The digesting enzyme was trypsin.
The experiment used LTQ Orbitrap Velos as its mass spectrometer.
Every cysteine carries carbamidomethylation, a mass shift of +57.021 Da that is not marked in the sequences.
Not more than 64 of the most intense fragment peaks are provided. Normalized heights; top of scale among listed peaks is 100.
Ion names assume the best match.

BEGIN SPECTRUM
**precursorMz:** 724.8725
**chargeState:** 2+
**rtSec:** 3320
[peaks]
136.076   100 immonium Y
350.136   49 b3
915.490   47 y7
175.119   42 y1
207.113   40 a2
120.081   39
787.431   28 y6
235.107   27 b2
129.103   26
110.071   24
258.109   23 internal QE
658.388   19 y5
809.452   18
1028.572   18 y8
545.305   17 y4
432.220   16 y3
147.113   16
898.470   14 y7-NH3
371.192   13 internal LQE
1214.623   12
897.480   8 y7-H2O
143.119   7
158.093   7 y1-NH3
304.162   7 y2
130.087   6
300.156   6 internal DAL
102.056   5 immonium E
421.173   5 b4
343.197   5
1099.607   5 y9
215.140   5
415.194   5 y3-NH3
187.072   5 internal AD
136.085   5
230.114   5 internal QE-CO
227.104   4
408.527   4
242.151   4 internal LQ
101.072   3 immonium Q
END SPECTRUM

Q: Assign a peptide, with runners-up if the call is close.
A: YADALQEIIQER [0.99]

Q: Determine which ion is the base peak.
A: The peak at m/z 136.076 is immonium Y: the immonium ion of tyrosine.

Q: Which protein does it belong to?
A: Sulfide:quinone oxidoreductase, mitochondrial (SQOR, Q9Y6N5), residues 242 to 253.